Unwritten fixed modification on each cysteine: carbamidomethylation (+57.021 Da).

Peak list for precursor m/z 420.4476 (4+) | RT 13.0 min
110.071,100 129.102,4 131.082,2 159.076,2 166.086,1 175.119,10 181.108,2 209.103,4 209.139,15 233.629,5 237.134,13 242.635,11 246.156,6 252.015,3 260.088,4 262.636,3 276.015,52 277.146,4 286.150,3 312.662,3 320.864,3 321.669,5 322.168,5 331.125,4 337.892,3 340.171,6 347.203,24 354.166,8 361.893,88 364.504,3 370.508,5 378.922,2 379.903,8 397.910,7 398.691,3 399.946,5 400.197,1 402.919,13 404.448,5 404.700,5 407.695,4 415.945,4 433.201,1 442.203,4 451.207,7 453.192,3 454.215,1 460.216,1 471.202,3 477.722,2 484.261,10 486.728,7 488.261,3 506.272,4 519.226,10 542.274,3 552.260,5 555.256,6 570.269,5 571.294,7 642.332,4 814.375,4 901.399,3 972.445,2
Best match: HVM(+15.99)SVHASGDASHTAR (almost certain, 99%)
Mods: oxidation on M3
Elemental formula: C67H107N25O24S
Precursor mass error: -1.7 ppm
Backbone bonds with an ion: 12 of 15
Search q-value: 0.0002
From protein: Band 4.1-like protein 3 (Epb41l3, Q9WV92)
Position in protein: 701-716
Organism: Mus musculus
Observed mass: 1677.761 Da
Order not fixed by the main ion series: H1-V2, M3-S4, G9-D10
Explained peaks: 110.07 immonium H, 131.08 int. AS-CO, 159.08 int. AS, 175.12 y1, 181.11 int. HA-CO, 209.10 int. HA, 209.14 a2, 233.63 y4-H2O^2, 237.13 b2, 242.64 y4^2, 246.16 y2, 260.09 int. SGD, 277.15 y5-H2O^2, 286.15 y5^2, 312.66 y6-H2O^2, 321.67 y6^2, 331.13 int. ASGD, 347.20 y3, 354.17 b6^2, 370.51 y11^3, 398.69 y8-H2O^2, 404.45 precursor-CH4SO^4, 404.70 precursor-CH4SO^4+i, 407.70 y8^2, 415.95 precursor-H2O^4, 433.20 b8^2, 442.20 y9-H2O^2, 451.21 y9^2, 453.19 b4-H2O, 471.20 b4, 477.72 y10-H2O^2, 484.26 y4, 486.73 y10^2, 506.27 b5-CH4SO, 519.23 b10^2, 542.27 a5, 552.26 b5-H2O, 555.26 y11^2, 570.27 b5, 571.29 y5, 642.33 y6, 814.38 y8, 972.45 y10

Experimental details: Taxonomy: Mus musculus. Proteolytic enzyme: trypsin. The instrument used was Q Exactive HF.